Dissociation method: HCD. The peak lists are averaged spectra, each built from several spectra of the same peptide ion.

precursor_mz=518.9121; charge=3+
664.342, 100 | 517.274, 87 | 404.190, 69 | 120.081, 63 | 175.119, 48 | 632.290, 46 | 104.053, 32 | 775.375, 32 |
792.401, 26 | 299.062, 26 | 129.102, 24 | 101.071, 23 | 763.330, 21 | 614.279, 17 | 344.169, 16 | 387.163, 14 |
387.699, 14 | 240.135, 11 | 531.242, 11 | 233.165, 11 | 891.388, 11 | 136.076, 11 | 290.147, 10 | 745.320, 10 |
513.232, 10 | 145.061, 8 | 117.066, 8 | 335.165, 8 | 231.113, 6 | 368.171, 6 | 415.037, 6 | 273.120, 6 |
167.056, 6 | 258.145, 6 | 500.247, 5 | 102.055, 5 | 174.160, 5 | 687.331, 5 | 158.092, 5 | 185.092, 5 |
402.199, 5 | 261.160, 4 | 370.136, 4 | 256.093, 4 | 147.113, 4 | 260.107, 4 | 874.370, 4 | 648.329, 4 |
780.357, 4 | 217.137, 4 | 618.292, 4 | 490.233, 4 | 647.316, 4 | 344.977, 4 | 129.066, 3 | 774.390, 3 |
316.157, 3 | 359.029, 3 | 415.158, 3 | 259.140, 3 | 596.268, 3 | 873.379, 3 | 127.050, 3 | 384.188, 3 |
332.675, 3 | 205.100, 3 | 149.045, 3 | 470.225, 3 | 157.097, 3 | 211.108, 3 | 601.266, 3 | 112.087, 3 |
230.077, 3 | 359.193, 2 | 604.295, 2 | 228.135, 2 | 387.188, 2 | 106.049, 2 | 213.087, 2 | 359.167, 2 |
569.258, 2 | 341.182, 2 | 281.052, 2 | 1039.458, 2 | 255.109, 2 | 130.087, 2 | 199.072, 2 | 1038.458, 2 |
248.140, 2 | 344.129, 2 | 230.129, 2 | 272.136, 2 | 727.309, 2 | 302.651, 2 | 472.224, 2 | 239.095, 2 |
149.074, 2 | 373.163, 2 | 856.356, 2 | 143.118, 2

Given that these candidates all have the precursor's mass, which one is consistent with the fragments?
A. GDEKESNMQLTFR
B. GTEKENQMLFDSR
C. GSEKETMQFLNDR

(C)

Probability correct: 99%
Peak identities: y1 = 175.119, y2 = 290.147, y3 = 404.190, y4 = 517.274, y4++ = 259.140, y5 = 664.342, y5++ = 332.675, y6 = 792.401, b2 = 145.061, b4 = 402.199, b5 = 531.242, b6 = 632.290, b7 = 763.330, b8 = 891.388, b9 = 1038.458, y1-NH3 = 158.092, y2-H2O = 272.136, y2-NH3 = 273.120, y3-NH3 = 387.163, y4-NH3 = 500.247, y5-NH3 = 647.316, y6-H2O = 774.390, y6-NH3 = 775.375, y6-H2O++ = 387.699, b2-H2O = 127.050, b3-H2O = 256.093, b4-H2O = 384.188, b6-H2O = 614.279, b7-H2O = 745.320, b7-H2O++ = 373.163, b8-H2O = 873.379, b8-NH3 = 874.370, a2 = 117.066, a6 = 604.295, int LN = 228.135, int ND = 230.077, int FL-CO = 233.165, int EK-H2O = 240.135, int EK = 258.145, int MQ = 260.107, int FL = 261.160, int KET-H2O = 341.182, int KET = 359.193, int EKE = 387.188, int KETM = 490.233, immonium Q = 101.071, immonium E = 102.055, immonium M = 104.053, immonium R-NH3 = 112.087, immonium F = 120.081, b9 isotope = 1039.458